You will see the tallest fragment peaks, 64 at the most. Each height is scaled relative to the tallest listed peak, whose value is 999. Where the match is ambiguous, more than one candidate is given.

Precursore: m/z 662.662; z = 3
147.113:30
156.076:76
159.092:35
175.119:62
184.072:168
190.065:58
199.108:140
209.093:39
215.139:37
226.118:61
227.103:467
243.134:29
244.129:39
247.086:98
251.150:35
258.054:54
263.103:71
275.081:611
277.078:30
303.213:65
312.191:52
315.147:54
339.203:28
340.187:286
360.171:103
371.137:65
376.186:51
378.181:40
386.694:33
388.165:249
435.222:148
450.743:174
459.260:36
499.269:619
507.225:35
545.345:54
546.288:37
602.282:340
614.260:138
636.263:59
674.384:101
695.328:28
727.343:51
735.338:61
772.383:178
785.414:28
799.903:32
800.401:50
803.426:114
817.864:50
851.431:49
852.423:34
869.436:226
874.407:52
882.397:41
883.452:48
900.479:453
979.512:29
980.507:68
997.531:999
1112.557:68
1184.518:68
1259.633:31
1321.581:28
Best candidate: (+57.02)-C(+57.02)GLPEIFDPPEELERK (confidence 75%)
Precursor neutral mass: 1984.964 Da
Assigned peaks:
147.113 → y1
190.065 → a1
199.108 → internal PE-CO
209.093 → internal PE-H2O
215.139 → internal EI-CO
227.103 → internal PE
243.134 → internal EI
247.086 → a2
263.103 → internal FD
275.081 → b2
303.213 → y2
340.187 → internal LPE
360.171 → a3
376.186 → internal IFD
388.165 → b3
450.743 → y7^2+
499.269 → y8^2+
545.345 → y4
602.282 → internal PEIFD
614.260 → b5
674.384 → y5
695.328 → internal PPEELE
727.343 → b6
785.414 → y6-H2O
799.903 → y13^2+
800.401 → y13^2+ isotope
803.426 → y6
874.407 → b7
883.452 → y7-NH3
900.479 → y7
979.512 → y8-H2O
980.507 → y8-NH3
997.531 → y8
1112.557 → y9
1259.633 → y10

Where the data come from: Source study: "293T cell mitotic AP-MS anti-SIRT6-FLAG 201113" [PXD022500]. Material from Homo sapiens was analysed. Experimental condition: strain: HEK293T; material: cells; treatment: paclitaxel (mitotic arrest); time: mitosis; medium: DMEM with 10% fetal bovine serum; extract: anti-FLAG immunoprecipitation, in-gel digest. Proteolysis was carried out with trypsin. Data were collected with HCD fragmentation on Q Exactive HF.